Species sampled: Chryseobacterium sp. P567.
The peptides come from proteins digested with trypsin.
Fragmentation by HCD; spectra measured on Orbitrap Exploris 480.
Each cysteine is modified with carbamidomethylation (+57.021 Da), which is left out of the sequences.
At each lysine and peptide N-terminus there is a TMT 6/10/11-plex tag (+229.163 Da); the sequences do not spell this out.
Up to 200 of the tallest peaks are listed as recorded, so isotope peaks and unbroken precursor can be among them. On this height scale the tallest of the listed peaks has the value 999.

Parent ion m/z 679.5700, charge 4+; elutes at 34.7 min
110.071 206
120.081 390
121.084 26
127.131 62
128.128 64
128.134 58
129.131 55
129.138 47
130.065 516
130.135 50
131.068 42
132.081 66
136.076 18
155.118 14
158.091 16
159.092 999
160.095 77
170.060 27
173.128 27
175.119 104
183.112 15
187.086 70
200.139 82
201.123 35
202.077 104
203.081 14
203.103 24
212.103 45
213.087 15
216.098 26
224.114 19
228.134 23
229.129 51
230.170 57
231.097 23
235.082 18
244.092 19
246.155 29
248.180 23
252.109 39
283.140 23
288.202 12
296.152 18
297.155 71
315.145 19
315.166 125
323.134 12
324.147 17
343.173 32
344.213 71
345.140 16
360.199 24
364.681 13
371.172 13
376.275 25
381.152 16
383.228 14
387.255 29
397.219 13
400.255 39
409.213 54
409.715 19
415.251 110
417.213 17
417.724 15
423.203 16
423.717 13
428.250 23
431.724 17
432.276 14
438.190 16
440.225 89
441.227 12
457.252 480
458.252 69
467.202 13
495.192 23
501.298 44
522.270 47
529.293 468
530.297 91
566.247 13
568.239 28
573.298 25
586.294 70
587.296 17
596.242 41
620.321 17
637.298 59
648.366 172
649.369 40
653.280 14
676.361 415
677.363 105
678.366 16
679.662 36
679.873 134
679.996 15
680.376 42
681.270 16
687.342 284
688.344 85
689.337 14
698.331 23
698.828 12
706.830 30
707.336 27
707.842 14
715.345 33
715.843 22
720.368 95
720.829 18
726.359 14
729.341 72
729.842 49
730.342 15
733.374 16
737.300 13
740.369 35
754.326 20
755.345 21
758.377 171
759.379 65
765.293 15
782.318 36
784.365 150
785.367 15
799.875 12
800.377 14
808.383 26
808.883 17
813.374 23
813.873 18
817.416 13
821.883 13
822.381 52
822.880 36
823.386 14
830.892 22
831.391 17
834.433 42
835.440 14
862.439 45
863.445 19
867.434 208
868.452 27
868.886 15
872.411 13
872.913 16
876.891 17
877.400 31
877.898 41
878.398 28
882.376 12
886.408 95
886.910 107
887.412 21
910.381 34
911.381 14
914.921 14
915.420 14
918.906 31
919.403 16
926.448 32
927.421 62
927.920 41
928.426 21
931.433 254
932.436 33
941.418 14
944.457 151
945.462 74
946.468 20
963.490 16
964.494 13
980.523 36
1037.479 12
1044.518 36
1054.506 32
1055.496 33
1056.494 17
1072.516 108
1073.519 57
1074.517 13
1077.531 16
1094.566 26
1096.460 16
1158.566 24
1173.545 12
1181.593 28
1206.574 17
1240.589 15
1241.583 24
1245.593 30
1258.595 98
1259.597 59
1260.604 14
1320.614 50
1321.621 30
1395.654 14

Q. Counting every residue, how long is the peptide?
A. Its length is 20 residues.

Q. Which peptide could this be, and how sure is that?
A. NANFWTNENHWQWATEPNAR (99%)

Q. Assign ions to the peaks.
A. 175.119 y1, 246.155 y2, 360.199 y3, 457.252 y4, 229.129 y4^2+, 586.294 y5, 687.342 y6, 758.377 y7, 944.457 y8, 1072.516 y9, 1258.595 y10, 1395.654 y11, 698.331 y11^2+, 755.345 y12^2+, 876.891 y14^2+, 927.421 y15^2+, 344.213 b1, 415.251 b2, 529.293 b3, 676.361 b4, 862.439 b5, 963.490 b6, 1077.531 b7, 1206.574 b8, 1320.614 b9, 729.341 b10^2+, 822.381 b11^2+, 886.408 b12^2+, 158.091 y1-NH3, 343.173 y3-NH3, 440.225 y4-NH3, 740.369 y7-H2O, 926.448 y8-H2O, 1054.506 y9-H2O, 1055.496 y9-NH3, 1240.589 y10-H2O, 918.906 y15-NH3^2+, 720.829 b10-NH3^2+, 813.374 b11-H2O^2+, 877.400 b12-H2O^2+, 877.898 b12-NH3^2+, 387.255 a2, 501.298 a3, 648.366 a4, 203.103 int(TE-CO), 212.103 int(PN), 213.087 int(TE-H2O), 216.098 int(TN), 224.114 int(NH-CO), 231.097 int(TE), 244.092 int(NE), 252.109 int(NH), 283.140 int(PNA), 296.152 int(HW-CO), 315.145 int(WQ), 324.147 int(HW), 345.140 int(TNE), 381.152 int(ENH), 438.190 int(NHW), 495.192 int(NENH), 566.247 int(NHWQ), 110.071 immonium H, 120.081 immonium F, 159.092 immonium W, 230.170 whole tag, 127.131 reporter ion, 128.128 reporter ion, 128.134 reporter ion, 129.131 reporter ion, 129.138 reporter ion, 130.135 reporter ion, 121.084 immonium F 13C, 160.095 immonium W 13C, 441.227 y4-NH3 13C, 458.252 y4 13C, 530.297 b3 13C, 587.296 y5 13C, 649.369 a4 13C, 677.363 b4 13C, 678.366 b4 13C2, 688.344 y6 13C, 698.828 y11^2+ 13C, 729.842 b10^2+ 13C, 730.342 b10^2+ 13C2, 759.379 y7 13C, 813.873 b11-H2O^2+ 13C, 822.880 b11^2+ 13C, 823.386 b11^2+ 13C2, 863.445 b5 13C, 878.398 b12-NH3^2+ 13C, 886.910 b12^2+ 13C, 887.412 b12^2+ 13C2, 919.403 y15-NH3^2+ 13C, 927.920 y15^2+ 13C, 928.426 y15^2+ 13C2, 945.462 y8 13C, 946.468 y8 13C2, 964.494 b6 13C, 1056.494 y9-NH3 13C, 1073.519 y9 13C, 1074.517 y9 13C2, 1259.597 y10 13C, 1260.604 y10 13C2, 1321.621 b9 13C

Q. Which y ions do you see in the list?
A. y1, y2, y3, y4, y5, y6, y7, y8, y9, y10, y11, y12, y14 and y15.

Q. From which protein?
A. MBL fold metallo-hydrolase (EU348_02130, A0A411DI21, Chryseobacterium indologenes), residues 127 to 146.

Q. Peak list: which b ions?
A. b1, b2, b3, b4, b5, b6, b7, b8, b9, b10, b11 and b12.